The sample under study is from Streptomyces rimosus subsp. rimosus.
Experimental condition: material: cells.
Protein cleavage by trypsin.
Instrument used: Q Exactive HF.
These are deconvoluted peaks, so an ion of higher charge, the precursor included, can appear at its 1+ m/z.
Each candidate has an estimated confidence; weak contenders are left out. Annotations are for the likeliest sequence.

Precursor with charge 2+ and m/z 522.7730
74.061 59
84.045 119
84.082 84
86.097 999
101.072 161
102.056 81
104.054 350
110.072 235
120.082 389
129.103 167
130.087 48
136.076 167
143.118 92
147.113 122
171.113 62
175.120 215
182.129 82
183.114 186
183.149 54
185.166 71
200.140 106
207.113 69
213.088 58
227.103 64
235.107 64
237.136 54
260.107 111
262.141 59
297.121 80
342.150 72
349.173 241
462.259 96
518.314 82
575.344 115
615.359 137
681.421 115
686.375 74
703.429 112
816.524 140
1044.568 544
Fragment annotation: 84.045 a1, 84.082 immonium K-17, 86.097 immonium L/I, 101.072 immonium Q, 104.054 immonium M, 129.103 y1-18, 130.087 y1-17, 147.113 y1, 183.114 a2, 260.107 internal-MQ, 262.141 y2, 342.150 b3, 349.173 y3, 462.259 y4, 575.344 y5, 686.375 y6-17
Proposed sequence: (-17.03)-QVMQLISDK (confidence 0.99)
Chemical formula: C45H77N11O15S
Calculated monoisotopic mass: 1043.5321 Da
Matched intensity: 49%
Backbone bonds with an ion: 6 of 8
Source protein: Large ribosomal subunit protein bL17 (rplQ, A0ABY3Z470)
Residues: 65-73
Order not fixed by the main ion series: Q1-M3